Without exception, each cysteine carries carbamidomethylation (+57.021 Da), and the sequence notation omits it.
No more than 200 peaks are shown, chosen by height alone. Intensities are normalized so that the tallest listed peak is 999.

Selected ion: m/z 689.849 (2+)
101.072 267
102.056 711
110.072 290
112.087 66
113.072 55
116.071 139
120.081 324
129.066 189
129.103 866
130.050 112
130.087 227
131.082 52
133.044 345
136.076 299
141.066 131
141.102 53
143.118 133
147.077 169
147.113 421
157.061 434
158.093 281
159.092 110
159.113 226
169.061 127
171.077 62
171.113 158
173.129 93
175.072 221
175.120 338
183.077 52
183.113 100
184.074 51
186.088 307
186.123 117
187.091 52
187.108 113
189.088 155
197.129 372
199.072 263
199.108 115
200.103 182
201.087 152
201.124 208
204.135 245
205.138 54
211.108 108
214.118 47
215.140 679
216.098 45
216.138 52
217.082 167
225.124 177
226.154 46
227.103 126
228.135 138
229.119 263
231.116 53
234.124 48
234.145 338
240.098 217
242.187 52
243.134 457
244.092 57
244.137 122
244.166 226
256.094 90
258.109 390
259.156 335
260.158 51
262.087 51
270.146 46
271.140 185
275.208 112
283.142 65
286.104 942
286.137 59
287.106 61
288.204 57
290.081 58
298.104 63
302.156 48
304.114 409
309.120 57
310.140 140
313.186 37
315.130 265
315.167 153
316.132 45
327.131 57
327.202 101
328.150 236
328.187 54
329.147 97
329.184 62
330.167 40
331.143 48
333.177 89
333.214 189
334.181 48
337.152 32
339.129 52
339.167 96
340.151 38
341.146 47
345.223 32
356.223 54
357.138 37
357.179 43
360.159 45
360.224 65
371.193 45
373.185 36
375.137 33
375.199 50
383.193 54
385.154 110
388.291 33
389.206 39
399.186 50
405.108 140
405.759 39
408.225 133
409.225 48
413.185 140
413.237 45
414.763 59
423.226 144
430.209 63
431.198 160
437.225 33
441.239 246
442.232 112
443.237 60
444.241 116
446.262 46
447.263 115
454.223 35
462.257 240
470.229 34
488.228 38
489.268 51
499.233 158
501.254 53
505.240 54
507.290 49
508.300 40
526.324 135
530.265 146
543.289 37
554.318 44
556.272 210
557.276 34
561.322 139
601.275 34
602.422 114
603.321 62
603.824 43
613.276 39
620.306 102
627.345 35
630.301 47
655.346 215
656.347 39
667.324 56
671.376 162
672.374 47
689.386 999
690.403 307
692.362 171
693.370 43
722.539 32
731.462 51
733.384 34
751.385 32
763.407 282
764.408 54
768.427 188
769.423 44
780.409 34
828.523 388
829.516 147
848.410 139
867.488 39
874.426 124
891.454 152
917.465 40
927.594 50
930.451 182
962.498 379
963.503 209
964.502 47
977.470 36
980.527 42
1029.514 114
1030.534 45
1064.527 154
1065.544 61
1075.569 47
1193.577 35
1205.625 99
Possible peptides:
  SSEIAQAMVEVSK [99%]
Molecular formula: C57H99N15O22S | Monoisotopic mass: 1377.6810 Da | Explained intensity: 30% | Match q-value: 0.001 | Protein's organism: Neurospora crassa | Termini: one end was not made by the enzyme
What each peak is: 147.113: y1, 234.145: y2, 333.214: y3, 462.257: y4, 561.322: y5, 692.362: y6, 763.407: y7, 891.454: y8, 962.498: y9, 175.072: b2, 304.114: b3, 129.103: y1-H2O, 130.087: y1-NH3, 216.138: y2-H2O, 444.241: y4-H2O, 874.426: y8-NH3, 437.225: y8-H2O 2+, 157.061: b2-H2O, 286.104: b3-H2O, 399.186: b4-H2O, 470.229: b5-H2O, 147.077: a2, 271.140: internal AQA, 302.156: internal AMV, 313.186: internal IAQ, 328.187: internal VEV, 330.167: internal SEI, 331.143: internal QAM, 360.159: internal MVE, 430.209: internal QAMV, 431.198: internal AMVE, 442.232: internal EIAQ, 101.072: imm Q, 102.056: imm E, 287.106: b3-H2O isotope, 443.237: internal EIAQ isotope, 693.370: y6 isotope, 764.408: y7 isotope, 963.503: y9 isotope, 964.502: y9 2nd isotope

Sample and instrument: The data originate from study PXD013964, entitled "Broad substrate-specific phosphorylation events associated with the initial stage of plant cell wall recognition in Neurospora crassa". Organism(s): Neurospora crassa. The sample: strain: FGSC 2489; genotype: wild type; medium: Vogel's salts, pre-grown on 2% sucrose; treatment: D-xylose; dose: 2 mM; time: 2 minute. Cleavage enzyme: trypsin. Instrument used: Q Exactive.